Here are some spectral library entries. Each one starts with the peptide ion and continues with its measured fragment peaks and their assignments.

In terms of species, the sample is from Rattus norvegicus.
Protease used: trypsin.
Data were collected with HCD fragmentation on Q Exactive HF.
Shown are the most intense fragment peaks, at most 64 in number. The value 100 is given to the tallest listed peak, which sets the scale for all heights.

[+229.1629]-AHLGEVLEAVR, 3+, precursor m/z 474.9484
102.056 12 imm. E
104.054 4
110.072 55 imm. H
112.087 6 imm. R-17
120.081 28
136.076 11
158.093 12 y1-17
171.113 6 int. LG
175.119 52 y1
187.071 6 int. GE
205.640 26
219.637 20 b2^2+
230.171 43 intact tag
248.181 42
257.162 6 y2-17
262.183 5
273.211 5 a1
274.189 5 y2
276.179 11 b3^2+
300.157 6 int. LGE
301.208 19 b1
304.690 31 b4^2+
322.189 5
325.700 6
328.201 5 y3-17
343.255 7
345.226 24 y3
355.214 18
361.209 7
369.211 65 b5^2+
372.206 7
376.276 19
377.286 5
388.243 4
404.747 11
410.272 15 a2
418.746 13 b6^2+
436.229 6
438.267 100 b2
456.262 5 y4-18
473.335 6
489.365 6
513.362 4
535.310 5
551.351 10 b3
587.352 61 y5
589.374 11
606.347 12
607.360 5
608.372 9 b4
612.430 9
626.420 6
633.408 5
633.903 11
634.404 16
642.380 10
686.422 26 y6
709.415 5
737.415 20 b5
791.477 5
792.478 9
815.466 13 y7
836.483 5 b6
872.485 35 y8
Estimated probability: 99%

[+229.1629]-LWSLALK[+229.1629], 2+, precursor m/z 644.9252
104.053 7
112.087 5
120.081 34
136.075 11
158.091 8
159.091 5 imm. W
173.150 5
175.119 56
175.155 6
176.120 11
183.147 5
186.088 14
188.160 5
216.779 25
216.803 16
230.171 100 intact tag
248.180 7
257.125 38
271.176 19
304.313 5
315.260 31 a1
328.195 7
329.198 10
343.255 67 b1
356.193 17
357.195 22
370.246 5
371.248 6
376.276 67 y1
430.284 6
442.284 5
473.323 12
489.360 28 y2
490.355 10
501.323 10
529.333 18 b2
560.398 23 y3
602.446 5
613.343 6
615.401 8
616.372 14 b3
617.357 6
627.371 16
673.482 14 y4
685.442 5
686.438 10
729.450 16 b4
760.520 24 y5
772.414 6
799.511 8
800.497 15 b5
801.480 6
913.556 12
925.473 6
926.469 13
945.639 13
946.596 39 y6
1059.662 9
1129.739 8
1130.740 23
1131.729 37
1133.740 30
1134.727 24
1135.703 8
Estimated probability: 99%

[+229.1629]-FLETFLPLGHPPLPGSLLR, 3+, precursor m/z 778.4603
105.506 4
107.967 3
110.072 78 imm. H
110.081 3
120.081 15 imm. F
133.086 3
159.091 3
167.093 18 int. GH-28
175.119 9 y1
183.149 9 int. LP-28
195.089 4 int. GH
211.144 7 int. LP
230.171 10 intact tag
235.120 3 int. HP
268.166 13 int. PLG
304.307 3
308.198 4 int. PPL
309.161 3
321.702 3 y6^2+
371.190 3
376.275 9
377.231 18
405.226 5 int. PLGH
425.238 3
426.772 3 y8^2+
475.296 49 y9^2+
490.322 5 b2
490.790 3
507.234 3
534.818 4 y10-18^2+
544.325 2
619.365 7 b3
620.842 7
622.371 4
642.394 22 y6
677.403 8 y13^2+
677.896 5
678.904 9
692.897 9 b10^2+
702.399 3 b4-18
712.899 3
720.415 13 b4
742.941 9
755.477 4 y7
761.431 7
839.487 4 a5
846.490 5 b13^2+
849.472 4 b5-18
852.532 32 y8
867.483 37 b5
932.557 5 y9-17
949.584 100 y9
952.576 6 a6
979.561 3
980.566 61 b6
1032.585 2
1086.639 3 y10
1103.610 8
1143.665 4 y11
1190.701 9 b8
1247.722 23 b9
1353.800 8 y13
1356.792 4 a10
1384.772 5 b10
Estimated probability: 99%